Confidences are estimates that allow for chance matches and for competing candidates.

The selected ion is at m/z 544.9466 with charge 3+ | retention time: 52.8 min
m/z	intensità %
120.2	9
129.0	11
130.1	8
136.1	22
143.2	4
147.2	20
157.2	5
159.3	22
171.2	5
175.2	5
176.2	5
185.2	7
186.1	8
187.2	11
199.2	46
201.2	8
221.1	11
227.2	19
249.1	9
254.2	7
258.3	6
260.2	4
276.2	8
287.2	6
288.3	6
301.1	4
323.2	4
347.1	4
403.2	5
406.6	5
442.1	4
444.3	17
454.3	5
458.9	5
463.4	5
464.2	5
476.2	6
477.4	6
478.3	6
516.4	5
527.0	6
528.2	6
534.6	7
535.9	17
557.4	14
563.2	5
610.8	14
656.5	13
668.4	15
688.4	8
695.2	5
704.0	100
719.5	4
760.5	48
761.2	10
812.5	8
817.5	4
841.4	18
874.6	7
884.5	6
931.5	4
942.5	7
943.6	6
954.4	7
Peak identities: {"y1 +K": 147.2, "y2 +E": 276.2, "y3 +A": 347.1, "y4 +E": 476.2, "y6 +PD": 688.4, "y10^2": 610.8, "y11^2 +D": 668.4, "y12^2 +A": 704.0, "y13^2 +L": 760.5, "b2 +IL": 227.2, "y1-H2O": 129.0, "y2-H2O": 258.3, "a2": 199.2, "immonium Y": 136.1}
Ranking:
* ILADNYVRPDEAEK (99%)
Mods: none; Intensity explained: 47%; Residues whose order the peaks leave open: N5-R8, P9-D10

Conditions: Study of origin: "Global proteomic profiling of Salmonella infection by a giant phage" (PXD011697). Organism of origin: Salmonella phage SPN3US. Sample conditions: material: cells; medium: M9CA medium with glucose. Protease: trypsin. MS instrument: Orbitrap Fusion Lumos. The fragment scans are low resolution (about ±0.5 m/z).